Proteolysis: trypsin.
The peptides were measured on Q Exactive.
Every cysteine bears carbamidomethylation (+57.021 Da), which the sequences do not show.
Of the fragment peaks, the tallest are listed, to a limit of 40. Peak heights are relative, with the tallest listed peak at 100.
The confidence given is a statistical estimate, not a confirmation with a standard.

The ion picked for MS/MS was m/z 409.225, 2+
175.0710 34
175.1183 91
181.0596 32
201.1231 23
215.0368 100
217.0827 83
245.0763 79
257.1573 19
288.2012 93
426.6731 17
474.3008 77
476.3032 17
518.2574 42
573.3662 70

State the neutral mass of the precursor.
816.435 Da, the result of (m/z minus 1.00728) times 2.

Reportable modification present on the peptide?
Nope.

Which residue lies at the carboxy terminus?
R (arginine).

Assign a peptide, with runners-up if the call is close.
DEVTVVR (strong)

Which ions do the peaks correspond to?
175.12 is y1; 217.08 is a2; 245.08 is b2; 474.30 is y4; 573.37 is y5; 201.12 is int VT; 257.16 is y2-NH3